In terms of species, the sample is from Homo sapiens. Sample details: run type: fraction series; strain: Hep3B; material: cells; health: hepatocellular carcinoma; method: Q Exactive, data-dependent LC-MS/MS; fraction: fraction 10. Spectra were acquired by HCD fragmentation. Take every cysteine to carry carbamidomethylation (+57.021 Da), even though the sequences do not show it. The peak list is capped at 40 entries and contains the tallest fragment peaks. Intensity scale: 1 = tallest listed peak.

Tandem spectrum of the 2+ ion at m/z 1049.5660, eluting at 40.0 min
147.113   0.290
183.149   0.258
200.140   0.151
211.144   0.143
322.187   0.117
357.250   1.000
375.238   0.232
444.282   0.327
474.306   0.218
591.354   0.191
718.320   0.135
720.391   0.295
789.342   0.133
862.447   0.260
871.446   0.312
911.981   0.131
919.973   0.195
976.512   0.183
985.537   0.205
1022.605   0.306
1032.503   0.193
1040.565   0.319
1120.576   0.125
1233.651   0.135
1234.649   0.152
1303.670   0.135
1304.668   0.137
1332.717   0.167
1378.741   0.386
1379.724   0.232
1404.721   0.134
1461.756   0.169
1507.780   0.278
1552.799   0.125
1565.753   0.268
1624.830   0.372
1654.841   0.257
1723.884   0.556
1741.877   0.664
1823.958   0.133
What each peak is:
y1+ +K	147.113
y3+ +PL	357.250
y4+ +S	444.282
y5+ +F	591.354
y6+ +E	720.391
y9+ +RED	1120.576
y10+ +L	1233.651
y11+ +V	1332.717
y12+ +E	1461.756
y13+ +Y	1624.830
y14+ +V	1723.884
y14++	862.447
y15++ +V	911.981
b3+ +KFV	375.238
b4+ +V	474.306
b11+	1378.741
b12+ +E	1507.780
b13+ +F	1654.841
b14+ +S	1741.877
b14++	871.446
b15++ +P	919.973
b16++ +L	976.512
parent-H2O++	1040.565
PL-CO internal	183.149
PL internal	211.144
y10+ iso1	1234.649
Assignment: KFVVYEVLREDEFSPLK (prob. 99%)
Modifications: none
Monoisotopic mass: 2097.1146 Da
Share of listed intensity explained: 76%
Bonds covered: 13 of 16
From protein: UDP-N-acetylhexosamine pyrophosphorylase (UAP1, Q16222)
Location: 391-407
Protein's organism: Homo sapiens
Stretches of unproven order: K1-F2, R9-D11